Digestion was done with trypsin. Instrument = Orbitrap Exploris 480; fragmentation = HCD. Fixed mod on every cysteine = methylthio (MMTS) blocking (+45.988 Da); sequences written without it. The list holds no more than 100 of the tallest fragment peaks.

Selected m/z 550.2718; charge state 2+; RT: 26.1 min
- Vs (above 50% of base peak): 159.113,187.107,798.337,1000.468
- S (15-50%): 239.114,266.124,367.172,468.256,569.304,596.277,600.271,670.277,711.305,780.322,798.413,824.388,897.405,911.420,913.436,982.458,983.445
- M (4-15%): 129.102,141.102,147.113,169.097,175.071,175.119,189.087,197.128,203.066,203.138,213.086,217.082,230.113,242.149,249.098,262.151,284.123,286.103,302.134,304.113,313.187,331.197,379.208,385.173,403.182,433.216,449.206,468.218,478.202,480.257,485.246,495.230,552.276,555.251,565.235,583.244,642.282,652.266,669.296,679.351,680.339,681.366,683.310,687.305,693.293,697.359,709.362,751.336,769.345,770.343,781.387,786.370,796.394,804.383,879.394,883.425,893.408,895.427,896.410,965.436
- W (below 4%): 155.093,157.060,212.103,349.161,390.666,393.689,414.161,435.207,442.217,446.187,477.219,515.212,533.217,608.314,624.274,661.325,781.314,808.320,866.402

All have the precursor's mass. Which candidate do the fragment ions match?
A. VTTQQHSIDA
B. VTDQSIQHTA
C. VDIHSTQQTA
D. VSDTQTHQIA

D

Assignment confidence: 99%
Labelled peaks:
| m/z | ion |
|---|---|
| 159.11 | a2 |
| 169.10 | b2-18 |
| 175.07 | internal SD-28 |
| 187.11 | b2 |
| 189.09 | internal DT-28 |
| 203.07 | internal SD |
| 203.14 | y2 |
| 212.10 | internal TQ-18 |
| 217.08 | internal DT |
| 230.11 | internal TQ |
| 239.11 | internal TH |
| 242.15 | internal QI |
| 266.12 | internal HQ |
| 284.12 | b3-18 |
| 286.10 | internal SDT-18 |
| 302.13 | b3 |
| 304.11 | internal SDT |
| 313.19 | y3-18 |
| 331.20 | y3 |
| 349.16 | internal QTH-18 |
| 367.17 | internal QTH |
| 379.21 | internal HQI |
| 385.17 | b7(2+) |
| 403.18 | b4 |
| 446.19 | internal DTQT |
| 449.21 | b8(2+) |
| 468.22 | internal TQTH |
| 468.26 | y4 |
| 480.26 | internal THQI |
| 495.23 | internal QTHQ |
| 552.28 | y5-17 |
| 569.30 | y5 |
| 679.35 | y6-18 |
| 680.34 | y6-17 |
| 697.36 | y6 |
| 751.34 | b7-18 |
| 769.35 | b7 |
| 781.39 | y7-17 |
| 798.41 | y7 |
| 879.39 | b8-18 |
| 895.43 | y8-18 |
| 896.41 | y8-17 |
| 897.41 | b8 |
| 913.44 | y8 |
| 982.46 | y9-18 |
| 983.45 | y9-17 |
| 1000.47 | y9 |